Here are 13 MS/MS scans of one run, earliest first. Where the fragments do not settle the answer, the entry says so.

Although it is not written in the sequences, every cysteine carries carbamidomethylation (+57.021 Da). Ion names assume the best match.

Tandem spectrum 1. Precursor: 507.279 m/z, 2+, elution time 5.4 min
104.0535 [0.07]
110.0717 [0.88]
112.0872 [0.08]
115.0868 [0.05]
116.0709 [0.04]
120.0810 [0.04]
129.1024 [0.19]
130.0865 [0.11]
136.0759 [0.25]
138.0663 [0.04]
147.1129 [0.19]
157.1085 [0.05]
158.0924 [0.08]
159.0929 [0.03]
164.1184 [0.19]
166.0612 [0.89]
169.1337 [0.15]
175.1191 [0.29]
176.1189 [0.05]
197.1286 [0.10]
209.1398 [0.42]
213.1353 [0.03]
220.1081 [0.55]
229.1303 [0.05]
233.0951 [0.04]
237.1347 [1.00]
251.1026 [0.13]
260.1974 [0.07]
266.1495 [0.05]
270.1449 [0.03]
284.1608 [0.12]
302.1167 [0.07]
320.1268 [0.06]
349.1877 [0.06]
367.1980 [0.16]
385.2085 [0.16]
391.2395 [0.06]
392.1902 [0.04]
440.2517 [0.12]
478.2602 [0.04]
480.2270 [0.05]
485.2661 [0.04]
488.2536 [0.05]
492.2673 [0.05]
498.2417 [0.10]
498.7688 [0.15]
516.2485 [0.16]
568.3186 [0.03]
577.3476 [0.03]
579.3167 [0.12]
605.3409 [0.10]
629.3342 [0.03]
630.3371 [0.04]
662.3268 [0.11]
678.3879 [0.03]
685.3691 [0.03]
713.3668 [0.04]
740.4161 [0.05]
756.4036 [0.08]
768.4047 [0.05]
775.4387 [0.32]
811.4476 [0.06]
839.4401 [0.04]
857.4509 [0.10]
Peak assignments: 175.1191: y1, 685.3691: y5, 756.4036: y6, 857.4509: y7, 605.3409: b5, 768.4047: b6, 839.4401: b7, 157.1085: y1-H2O, 158.0924: y1-NH3, 229.1303: y2-NH3, 392.1902: y3-NH3, 577.3476: a5, 811.4476: a7, 498.7688: p-NH3 2+, 112.0872: R-NH3 immonium, 136.0759: Y immonium
Likeliest peptide: RTAYLYAR, probability 90%
Backbone bonds with an ion: 6 of 7
Protein: Opticin (OPTC, Q9UBM4)
Protein's organism: Homo sapiens

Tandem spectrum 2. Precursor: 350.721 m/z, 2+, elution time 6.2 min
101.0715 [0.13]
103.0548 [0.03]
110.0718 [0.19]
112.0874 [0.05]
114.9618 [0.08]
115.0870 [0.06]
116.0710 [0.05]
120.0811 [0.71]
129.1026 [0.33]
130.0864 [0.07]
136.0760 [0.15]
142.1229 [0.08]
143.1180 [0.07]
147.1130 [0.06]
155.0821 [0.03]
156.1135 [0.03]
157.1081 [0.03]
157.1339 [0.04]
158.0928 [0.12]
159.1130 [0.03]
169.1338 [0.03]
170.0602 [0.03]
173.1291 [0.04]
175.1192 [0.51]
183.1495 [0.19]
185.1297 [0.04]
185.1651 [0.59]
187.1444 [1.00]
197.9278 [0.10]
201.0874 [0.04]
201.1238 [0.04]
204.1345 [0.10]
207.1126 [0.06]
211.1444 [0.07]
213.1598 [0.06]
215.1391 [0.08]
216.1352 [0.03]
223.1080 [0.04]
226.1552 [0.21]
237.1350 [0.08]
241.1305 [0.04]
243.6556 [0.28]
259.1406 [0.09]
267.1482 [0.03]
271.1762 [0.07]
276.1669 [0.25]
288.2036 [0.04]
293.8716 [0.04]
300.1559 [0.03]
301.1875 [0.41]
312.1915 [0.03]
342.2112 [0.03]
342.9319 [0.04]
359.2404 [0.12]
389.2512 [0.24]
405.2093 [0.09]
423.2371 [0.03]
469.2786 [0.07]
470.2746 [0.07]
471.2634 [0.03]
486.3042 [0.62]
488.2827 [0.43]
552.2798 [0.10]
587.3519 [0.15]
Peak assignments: 147.1130: y1, 204.1345: y2, 488.2827: y5, 587.3519: y6, 213.1598: b2, 129.1026: y1-H2O, 130.0864: y1-NH3, 185.1651: a2, 342.2112: p-NH3 2+
Likeliest peptide: LVAVNGK, probability 60%

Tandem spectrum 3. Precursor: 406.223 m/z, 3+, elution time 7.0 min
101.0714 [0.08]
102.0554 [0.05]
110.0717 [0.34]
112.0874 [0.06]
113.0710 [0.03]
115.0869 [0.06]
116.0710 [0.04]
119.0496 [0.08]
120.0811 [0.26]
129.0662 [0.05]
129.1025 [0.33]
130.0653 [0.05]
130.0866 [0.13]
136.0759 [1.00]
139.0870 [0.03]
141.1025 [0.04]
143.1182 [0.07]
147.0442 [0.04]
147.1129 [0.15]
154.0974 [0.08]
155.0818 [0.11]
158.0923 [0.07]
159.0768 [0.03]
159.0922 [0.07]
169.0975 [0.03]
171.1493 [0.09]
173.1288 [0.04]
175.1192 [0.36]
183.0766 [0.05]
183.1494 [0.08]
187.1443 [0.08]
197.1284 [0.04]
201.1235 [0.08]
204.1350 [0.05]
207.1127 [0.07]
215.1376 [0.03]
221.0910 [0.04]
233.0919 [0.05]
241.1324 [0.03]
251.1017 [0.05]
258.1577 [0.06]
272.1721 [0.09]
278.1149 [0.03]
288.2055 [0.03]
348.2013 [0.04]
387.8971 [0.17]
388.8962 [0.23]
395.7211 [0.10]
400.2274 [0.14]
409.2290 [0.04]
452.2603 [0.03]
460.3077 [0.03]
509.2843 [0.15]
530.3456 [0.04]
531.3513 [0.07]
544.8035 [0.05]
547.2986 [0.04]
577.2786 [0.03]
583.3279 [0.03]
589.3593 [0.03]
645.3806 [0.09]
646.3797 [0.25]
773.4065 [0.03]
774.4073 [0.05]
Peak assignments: 175.1192: y1, 400.2274: y4, 547.2986: y5, 395.7211: y7 2+, 452.2603: y8 2+, 509.2843: y10 2+, 544.8035: y11 2+, 158.0923: y1-NH3, 773.4065: y7-NH3, 183.0766: b2-NH3, 101.0714: a1, 112.0874: R-NH3 immonium, 120.0811: F immonium
Likeliest peptide: QAGGLSRFPGAR, probability 99%
Backbone bonds with an ion: 7 of 11
Protein: Chordin-like protein 1 (CHRDL1, Q9BU40)
Protein's organism: Homo sapiens

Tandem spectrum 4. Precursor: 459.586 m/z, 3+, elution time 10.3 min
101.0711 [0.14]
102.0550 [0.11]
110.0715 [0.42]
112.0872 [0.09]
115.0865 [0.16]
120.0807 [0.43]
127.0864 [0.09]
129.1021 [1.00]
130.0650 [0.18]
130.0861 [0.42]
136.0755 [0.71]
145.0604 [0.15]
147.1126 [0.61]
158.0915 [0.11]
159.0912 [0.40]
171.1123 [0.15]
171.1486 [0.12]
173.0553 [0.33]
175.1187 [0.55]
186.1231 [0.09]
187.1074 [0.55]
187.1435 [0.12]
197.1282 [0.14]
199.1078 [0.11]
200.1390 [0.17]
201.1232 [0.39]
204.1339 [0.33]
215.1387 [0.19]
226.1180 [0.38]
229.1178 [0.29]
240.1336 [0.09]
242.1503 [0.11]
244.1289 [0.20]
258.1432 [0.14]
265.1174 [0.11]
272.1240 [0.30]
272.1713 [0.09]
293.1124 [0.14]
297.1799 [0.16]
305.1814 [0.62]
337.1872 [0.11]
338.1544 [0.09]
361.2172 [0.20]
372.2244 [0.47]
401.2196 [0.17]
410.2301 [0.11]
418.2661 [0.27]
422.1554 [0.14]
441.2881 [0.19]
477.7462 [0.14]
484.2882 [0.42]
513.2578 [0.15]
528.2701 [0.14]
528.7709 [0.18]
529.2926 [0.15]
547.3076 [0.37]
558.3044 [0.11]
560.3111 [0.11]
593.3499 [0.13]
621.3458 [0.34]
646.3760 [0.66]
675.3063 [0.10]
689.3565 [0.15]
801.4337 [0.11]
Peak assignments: 147.1126: y1, 372.2244: y3, 558.3044: y4, 484.2882: b4, 621.3458: b5, 410.2301: b7 2+, 129.1021: y1-H2O, 130.0861: y1-NH3, 258.1432: y2-NH3, 801.4337: b7-H2O, 401.2196: b7-H2O 2+, 187.1074: a2, 593.3499: a5, 101.0711: Q immonium, 110.0715: H immonium, 112.0872: R-NH3 immonium, 159.0912: W immonium
Likeliest peptide: DVLRHPTWPQK, probability 99%
Backbone bonds with an ion: 5 of 10
Protein: Collagen alpha-1(XVIII) chain (COL18A1, P39060)
Protein's organism: Homo sapiens

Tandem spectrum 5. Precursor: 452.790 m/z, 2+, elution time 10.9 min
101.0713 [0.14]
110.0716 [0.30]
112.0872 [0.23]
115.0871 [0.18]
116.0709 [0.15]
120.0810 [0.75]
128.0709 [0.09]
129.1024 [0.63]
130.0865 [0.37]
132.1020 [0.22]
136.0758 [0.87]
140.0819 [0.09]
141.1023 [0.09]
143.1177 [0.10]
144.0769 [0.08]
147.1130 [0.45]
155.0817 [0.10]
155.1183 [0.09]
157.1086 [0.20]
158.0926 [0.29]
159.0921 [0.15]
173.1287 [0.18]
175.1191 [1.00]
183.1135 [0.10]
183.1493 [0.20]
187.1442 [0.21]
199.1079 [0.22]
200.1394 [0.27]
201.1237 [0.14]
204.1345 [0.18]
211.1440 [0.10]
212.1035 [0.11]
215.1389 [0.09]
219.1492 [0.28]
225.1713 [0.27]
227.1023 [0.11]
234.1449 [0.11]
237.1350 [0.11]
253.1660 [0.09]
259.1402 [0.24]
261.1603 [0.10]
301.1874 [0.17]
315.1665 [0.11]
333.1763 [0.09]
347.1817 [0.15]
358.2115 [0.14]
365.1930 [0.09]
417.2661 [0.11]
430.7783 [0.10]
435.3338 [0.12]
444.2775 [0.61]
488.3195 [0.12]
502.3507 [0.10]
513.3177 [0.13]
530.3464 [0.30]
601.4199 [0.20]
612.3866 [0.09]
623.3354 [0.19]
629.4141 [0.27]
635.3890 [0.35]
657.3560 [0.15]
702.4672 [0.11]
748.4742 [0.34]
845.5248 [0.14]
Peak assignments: 175.1191: y1, 488.3195: y4, 635.3890: y5, 748.4742: y6, 417.2661: b3, 530.3464: b4, 629.4141: b5, 157.1086: y1-H2O, 158.0926: y1-NH3, 259.1402: y2-NH3, 358.2115: y3-NH3, 253.1660: b2-NH3, 513.3177: b4-NH3, 612.3866: b5-NH3, 502.3507: a4, 601.4199: a5, 444.2775: p-NH3 2+, 112.0872: R-NH3 immonium, 120.0810: F immonium
Likeliest peptide: RLFLVTR, probability 99%
Backbone bonds with an ion: 6 of 6
Protein: Hepatic triacylglycerol lipase (LIPC, P11150)
Protein's organism: Homo sapiens

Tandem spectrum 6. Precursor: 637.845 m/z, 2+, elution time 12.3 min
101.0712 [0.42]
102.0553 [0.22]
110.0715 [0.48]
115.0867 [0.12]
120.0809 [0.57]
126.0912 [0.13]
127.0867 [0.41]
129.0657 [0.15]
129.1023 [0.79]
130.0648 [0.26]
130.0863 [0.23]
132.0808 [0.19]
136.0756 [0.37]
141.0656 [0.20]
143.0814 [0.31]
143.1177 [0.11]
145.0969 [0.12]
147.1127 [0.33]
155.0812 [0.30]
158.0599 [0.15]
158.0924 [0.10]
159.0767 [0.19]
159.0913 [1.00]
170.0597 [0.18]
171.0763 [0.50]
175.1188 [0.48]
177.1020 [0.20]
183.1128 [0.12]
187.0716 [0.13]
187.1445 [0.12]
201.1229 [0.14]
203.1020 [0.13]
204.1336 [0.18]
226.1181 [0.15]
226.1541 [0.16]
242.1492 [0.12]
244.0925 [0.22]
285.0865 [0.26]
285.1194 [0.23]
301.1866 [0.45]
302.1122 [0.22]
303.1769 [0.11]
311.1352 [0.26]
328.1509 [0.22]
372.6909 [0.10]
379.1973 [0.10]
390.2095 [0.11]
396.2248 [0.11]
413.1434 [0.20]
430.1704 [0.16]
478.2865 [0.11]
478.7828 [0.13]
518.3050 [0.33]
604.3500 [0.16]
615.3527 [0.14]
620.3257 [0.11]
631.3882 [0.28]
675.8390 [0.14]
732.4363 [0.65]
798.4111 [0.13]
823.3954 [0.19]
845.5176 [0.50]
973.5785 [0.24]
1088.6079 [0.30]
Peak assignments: 147.1127: y1, 518.3050: y4, 631.3882: y5, 732.4363: y6, 845.5176: y7, 973.5785: y8, 1088.6079: y9, 302.1122: b2, 430.1704: b3, 129.1023: y1-H2O, 130.0863: y1-NH3, 478.2865: y8-H2O 2+, 478.7828: y8-NH3 2+, 413.1434: b3-NH3, 101.0712: Q immonium, 159.0913: W immonium
Likeliest peptide: WDQLTLSQRK, probability 99%
Backbone bonds with an ion: 7 of 9
Protein: Metalloproteinase inhibitor 3 (TIMP3, P35625)
Protein's organism: Homo sapiens

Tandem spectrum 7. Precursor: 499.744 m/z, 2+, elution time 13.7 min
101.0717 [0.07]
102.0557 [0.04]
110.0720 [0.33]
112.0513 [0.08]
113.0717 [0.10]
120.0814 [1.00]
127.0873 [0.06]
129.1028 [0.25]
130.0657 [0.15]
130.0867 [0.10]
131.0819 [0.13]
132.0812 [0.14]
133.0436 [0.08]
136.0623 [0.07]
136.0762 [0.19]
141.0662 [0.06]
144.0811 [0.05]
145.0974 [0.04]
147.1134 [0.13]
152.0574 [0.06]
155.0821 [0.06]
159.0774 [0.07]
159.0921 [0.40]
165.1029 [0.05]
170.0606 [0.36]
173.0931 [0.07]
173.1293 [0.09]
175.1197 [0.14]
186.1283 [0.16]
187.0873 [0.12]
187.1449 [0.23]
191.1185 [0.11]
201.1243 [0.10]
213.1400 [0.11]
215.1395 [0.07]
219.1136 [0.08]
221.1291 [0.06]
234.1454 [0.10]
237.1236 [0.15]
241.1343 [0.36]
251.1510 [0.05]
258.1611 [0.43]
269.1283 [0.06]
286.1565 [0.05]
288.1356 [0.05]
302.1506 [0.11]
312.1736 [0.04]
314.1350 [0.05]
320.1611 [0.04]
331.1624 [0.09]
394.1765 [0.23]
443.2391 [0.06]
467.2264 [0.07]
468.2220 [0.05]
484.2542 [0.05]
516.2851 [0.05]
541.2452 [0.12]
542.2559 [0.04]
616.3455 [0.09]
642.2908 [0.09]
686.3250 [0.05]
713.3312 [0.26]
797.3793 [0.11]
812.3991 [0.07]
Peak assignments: 147.1134: y1, 234.1454: y2, 394.1765: y3, 541.2452: y4, 642.2908: y5, 713.3312: y6, 812.3991: y7, 286.1565: b2, 129.1028: y1-H2O, 130.0867: y1-NH3, 258.1611: a2, 302.1506: internal ATF-H2O, 320.1611: internal ATF, 120.0814: F immonium, 133.0436: C(cam) immonium, 159.0921: W immonium
Likeliest peptide: WVATFCSK, probability 99%
Backbone bonds with an ion: 7 of 7
Protein: Beta-1,3-galactosyltransferase 1 (B3GALT1, Q9Y5Z6)
Protein's organism: Homo sapiens

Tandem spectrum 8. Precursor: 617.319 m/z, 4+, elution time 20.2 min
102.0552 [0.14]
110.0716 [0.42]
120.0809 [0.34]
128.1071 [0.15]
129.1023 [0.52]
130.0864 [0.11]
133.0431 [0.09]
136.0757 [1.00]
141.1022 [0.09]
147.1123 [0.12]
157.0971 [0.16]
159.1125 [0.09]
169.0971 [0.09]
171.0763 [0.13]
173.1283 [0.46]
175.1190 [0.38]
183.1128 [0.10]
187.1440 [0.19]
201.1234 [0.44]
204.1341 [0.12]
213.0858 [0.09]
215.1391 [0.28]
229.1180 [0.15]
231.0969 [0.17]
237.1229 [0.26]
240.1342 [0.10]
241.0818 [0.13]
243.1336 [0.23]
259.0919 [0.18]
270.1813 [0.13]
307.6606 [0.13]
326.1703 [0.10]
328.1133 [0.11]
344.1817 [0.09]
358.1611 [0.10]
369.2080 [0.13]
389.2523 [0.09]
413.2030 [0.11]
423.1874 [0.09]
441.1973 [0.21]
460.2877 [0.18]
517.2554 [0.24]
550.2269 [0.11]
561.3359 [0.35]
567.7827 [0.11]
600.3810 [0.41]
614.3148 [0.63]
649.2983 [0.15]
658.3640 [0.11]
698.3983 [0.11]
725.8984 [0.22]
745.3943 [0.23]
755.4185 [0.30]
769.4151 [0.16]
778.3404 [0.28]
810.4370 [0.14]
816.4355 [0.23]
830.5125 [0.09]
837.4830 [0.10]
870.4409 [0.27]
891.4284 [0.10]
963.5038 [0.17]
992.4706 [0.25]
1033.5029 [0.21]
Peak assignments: 147.1123: y1, 204.1341: y2, 517.2554: y5, 614.3148: y6, 307.6606: y6 2+, 810.4370: y8, 725.8984: y14 2+, 769.4151: y15 2+, 259.0919: b2, 129.1023: y1-H2O, 130.0864: y1-NH3, 241.0818: b2-H2O, 328.1133: b3-H2O, 441.1973: b4-H2O, 102.0552: a1, 231.0969: a2, 358.1611: internal VEE
Likeliest peptide: EESLVEELSPASEKKPVPPSEGK, probability 90%
Backbone bonds with an ion: 8 of 22
Protein: Bcl-2-like protein 13 (BCL2L13, Q9BXK5)
Protein's organism: Homo sapiens

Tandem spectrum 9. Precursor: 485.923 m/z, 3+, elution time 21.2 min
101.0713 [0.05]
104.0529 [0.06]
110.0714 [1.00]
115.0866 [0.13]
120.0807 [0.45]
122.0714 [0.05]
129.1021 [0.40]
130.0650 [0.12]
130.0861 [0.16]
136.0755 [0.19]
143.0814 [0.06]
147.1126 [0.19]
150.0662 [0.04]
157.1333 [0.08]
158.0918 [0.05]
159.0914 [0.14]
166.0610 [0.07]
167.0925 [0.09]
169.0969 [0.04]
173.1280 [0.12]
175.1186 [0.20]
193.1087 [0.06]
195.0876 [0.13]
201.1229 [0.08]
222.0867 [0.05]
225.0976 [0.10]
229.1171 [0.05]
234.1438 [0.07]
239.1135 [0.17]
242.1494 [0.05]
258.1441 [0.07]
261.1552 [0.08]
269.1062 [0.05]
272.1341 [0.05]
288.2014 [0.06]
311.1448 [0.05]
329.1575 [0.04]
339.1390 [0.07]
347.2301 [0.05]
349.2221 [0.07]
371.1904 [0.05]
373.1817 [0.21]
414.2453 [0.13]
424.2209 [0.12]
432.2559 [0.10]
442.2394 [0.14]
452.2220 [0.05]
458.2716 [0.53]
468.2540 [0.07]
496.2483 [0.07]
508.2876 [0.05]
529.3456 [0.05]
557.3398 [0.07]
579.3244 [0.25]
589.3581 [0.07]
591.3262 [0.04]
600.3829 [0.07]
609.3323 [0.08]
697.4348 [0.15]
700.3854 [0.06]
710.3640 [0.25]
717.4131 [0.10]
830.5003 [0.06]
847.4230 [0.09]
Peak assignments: 175.1186: y1, 432.2559: y4, 579.3244: y5, 710.3640: y6, 847.4230: y7, 239.1135: b2, 496.2483: b5, 609.3323: b6, 158.0918: y1-NH3, 414.2453: y4-H2O, 591.3262: b6-H2O, 468.2540: a5, 258.1441: internal SGL, 104.0529: M immonium, 110.0714: H immonium, 120.0807: F immonium
Likeliest peptide: THSGLIHMFSIGR, probability 99%
Backbone bonds with an ion: 7 of 12
Protein: Carboxypeptidase A6 (CPA6, Q8N4T0)
Protein's organism: Homo sapiens
Another precursor seems to contribute: AALQELLSK (2+, m/z 486.79): 143.0814: b2, 147.1126: y1, 234.1438: y2, 347.2301: y3, 589.3581: y5, 717.4131: y6, 830.5003: y7

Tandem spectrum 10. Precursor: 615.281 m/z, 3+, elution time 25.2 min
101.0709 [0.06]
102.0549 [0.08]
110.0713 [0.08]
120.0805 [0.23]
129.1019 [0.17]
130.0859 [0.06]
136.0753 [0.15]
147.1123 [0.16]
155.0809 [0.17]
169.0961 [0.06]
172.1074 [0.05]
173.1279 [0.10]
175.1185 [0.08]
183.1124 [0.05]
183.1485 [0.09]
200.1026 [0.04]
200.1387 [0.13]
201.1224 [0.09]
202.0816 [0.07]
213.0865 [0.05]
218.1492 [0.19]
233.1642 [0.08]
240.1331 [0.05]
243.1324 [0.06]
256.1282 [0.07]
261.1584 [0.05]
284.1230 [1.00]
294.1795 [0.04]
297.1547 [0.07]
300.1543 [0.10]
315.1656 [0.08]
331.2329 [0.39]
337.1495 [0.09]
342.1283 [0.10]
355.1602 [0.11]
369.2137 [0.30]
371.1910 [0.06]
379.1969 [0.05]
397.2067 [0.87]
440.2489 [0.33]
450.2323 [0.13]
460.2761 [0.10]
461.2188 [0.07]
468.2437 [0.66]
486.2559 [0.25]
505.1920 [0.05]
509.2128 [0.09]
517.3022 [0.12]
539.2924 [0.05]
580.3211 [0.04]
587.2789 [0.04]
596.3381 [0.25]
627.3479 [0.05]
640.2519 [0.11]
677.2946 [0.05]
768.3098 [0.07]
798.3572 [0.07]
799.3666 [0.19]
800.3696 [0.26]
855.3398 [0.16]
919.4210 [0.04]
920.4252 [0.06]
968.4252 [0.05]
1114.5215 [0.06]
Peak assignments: 175.1185: y1, 509.2128: y4, 640.2519: y5, 768.3098: y6, 855.3398: y7, 968.4252: y8, 677.2946: y12 2+, 261.1584: b2, 233.1642: a2, 101.0709: Q immonium, 102.0549: E immonium, 120.0805: F immonium
Likeliest peptide: IFTEGEAQISQMCSSR, probability 90%
Backbone bonds with an ion: 8 of 15
Protein: Chordin-like protein 1 (CHRDL1, Q9BU40)
Protein's organism: Homo sapiens

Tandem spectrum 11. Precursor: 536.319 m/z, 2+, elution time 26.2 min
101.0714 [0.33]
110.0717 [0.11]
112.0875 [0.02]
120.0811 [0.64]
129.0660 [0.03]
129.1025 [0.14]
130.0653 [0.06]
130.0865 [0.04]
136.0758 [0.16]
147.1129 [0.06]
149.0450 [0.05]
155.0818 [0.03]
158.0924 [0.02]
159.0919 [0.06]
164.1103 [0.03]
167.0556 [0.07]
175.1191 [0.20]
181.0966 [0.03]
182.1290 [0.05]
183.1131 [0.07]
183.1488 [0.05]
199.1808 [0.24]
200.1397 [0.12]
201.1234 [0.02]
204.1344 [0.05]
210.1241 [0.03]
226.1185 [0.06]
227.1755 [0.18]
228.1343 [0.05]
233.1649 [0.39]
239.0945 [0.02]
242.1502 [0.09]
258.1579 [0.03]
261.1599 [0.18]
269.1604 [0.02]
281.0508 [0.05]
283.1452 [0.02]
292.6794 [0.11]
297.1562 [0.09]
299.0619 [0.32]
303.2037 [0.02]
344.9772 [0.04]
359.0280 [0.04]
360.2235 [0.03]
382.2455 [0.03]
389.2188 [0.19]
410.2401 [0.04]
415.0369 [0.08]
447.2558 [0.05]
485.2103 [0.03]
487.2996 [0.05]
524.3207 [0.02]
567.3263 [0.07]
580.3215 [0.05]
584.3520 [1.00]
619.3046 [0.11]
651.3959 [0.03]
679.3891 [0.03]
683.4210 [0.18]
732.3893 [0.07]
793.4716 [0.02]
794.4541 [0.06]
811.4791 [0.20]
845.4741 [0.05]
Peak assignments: 175.1191: y1, 487.2996: y5, 584.3520: y6, 292.6794: y6 2+, 683.4210: y7, 811.4791: y8, 261.1599: b2, 389.2188: b3, 158.0924: y1-NH3, 794.4541: y8-NH3, 567.3263: b5-H2O, 233.1649: a2, 129.0660: internal GA, 155.0818: internal PG, 200.1397: internal QV-CO, 226.1185: internal PGA, 228.1343: internal QV, 242.1502: internal LQ, 297.1562: internal PGAA, 410.2401: internal PGAAL, 101.0714: Q immonium, 112.0875: R-NH3 immonium, 120.0811: F immonium
Likeliest peptide: FLQVPGAALR, probability 99%
Backbone bonds with an ion: 5 of 9
Protein: Chondroadherin-like protein (CHADL, Q6NUI6)
Protein's organism: Homo sapiens

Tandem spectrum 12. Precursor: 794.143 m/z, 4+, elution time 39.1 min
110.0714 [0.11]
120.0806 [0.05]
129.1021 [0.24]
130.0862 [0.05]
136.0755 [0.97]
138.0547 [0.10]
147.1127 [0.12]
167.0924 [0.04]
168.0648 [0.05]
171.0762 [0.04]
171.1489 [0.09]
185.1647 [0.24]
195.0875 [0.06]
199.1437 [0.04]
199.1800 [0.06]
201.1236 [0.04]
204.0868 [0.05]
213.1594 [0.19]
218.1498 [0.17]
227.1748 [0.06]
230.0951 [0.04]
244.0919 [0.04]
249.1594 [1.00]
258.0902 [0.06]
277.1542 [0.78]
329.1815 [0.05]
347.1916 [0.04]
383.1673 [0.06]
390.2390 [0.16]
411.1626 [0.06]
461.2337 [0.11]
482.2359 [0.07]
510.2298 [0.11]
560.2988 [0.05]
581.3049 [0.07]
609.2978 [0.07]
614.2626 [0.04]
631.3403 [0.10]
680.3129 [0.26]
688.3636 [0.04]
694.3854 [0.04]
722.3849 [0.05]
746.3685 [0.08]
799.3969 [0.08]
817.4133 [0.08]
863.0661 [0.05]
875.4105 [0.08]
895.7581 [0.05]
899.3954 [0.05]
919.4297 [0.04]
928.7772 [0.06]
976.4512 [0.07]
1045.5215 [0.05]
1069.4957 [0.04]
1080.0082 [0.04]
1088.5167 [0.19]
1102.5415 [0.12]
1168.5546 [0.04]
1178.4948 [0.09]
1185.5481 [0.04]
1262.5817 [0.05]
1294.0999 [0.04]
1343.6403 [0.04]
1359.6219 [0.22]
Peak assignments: 147.1127: y1, 218.1498: y2, 347.1916: y3, 461.2337: y4, 560.2988: y5, 631.3403: y6, 746.3685: y7, 875.4105: y8, 1045.5215: y10, 1102.5415: y11, 1262.5817: y12, 1359.6219: y13, 680.3129: y13 2+, 1088.5167: y20 2+, 1185.5481: y22 2+, 895.7581: y25 3+, 928.7772: y26 3+, 277.1542: b2, 390.2390: b3, 129.1021: y1-H2O, 130.0862: y1-NH3, 201.1236: y2-NH3, 329.1815: y3-H2O, 1080.0082: y20-NH3 2+, 249.1594: a2, 167.0924: internal GH-CO, 171.1489: internal VV-CO, 185.1647: internal IV-CO, 195.0875: internal GH, 199.1437: internal VV, 199.1800: internal LI-CO, 213.1594: internal IV, 227.1748: internal LI, 230.0951: internal PC-CO, 244.0919: internal NE, 258.0902: internal PC, 411.1626: internal TDGH, 614.2626: internal PCGGLE, 688.3636: internal PLEGYK, 110.0714: H immonium, 136.0755: Y immonium
Likeliest peptide: YLIVVTDGHPLEGYKEPCGGLEDAVNEAK, probability 99%
Backbone bonds with an ion: 17 of 28
Protein: Collagen alpha-1(VI) chain (COL6A1, P12109)
Protein's organism: Homo sapiens

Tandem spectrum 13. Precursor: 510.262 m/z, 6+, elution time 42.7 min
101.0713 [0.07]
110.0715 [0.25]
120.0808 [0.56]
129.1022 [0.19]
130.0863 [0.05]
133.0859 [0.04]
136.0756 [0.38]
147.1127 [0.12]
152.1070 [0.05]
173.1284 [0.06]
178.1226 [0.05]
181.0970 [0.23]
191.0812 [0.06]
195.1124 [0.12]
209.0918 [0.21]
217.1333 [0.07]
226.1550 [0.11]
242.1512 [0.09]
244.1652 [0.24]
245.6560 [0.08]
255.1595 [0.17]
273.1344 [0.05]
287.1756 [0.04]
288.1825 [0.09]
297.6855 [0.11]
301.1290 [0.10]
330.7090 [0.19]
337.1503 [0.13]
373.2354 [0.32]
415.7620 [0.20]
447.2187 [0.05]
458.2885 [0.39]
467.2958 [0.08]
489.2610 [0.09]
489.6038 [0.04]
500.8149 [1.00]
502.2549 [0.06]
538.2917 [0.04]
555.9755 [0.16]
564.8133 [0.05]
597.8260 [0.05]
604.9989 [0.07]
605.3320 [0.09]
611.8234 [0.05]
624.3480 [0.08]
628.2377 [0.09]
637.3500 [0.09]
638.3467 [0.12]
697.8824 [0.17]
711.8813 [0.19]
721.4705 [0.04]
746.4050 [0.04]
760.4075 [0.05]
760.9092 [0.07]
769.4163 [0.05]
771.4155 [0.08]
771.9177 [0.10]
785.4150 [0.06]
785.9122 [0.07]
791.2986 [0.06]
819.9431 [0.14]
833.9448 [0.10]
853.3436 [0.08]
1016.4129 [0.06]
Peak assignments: 147.1127: y1, 244.1652: y2, 555.9755: y13 3+, 604.9989: y14 3+, 637.3500: y15 3+, 129.1022: y1-H2O, 130.0863: y1-NH3, 226.1550: y2-H2O, 209.0918: b2-H2O, 337.1503: b3-H2O, 853.3436: b7-H2O, 1016.4129: b8-H2O, 538.2917: internal RPHF, 101.0713: Q immonium, 110.0715: H immonium, 120.0808: F immonium, 136.0756: Y immonium, 605.3320: y14 3+ 13C
Likeliest peptide: EPQDTYHYLPFSLPHRRPHFFFPK, probability 90%
Backbone bonds with an ion: 5 of 23
Protein: Clusterin (CLU, P10909)
Protein's organism: Homo sapiens

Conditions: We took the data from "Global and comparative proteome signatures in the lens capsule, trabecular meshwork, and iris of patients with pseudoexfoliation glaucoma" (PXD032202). Organism of origin: Homo sapiens. Experimental condition: clinical group: pseudoexfoliation glaucoma. The digest was prepared with trypsin. The peptide ions were fragmented by HCD; the mass spectrometer was Q Exactive.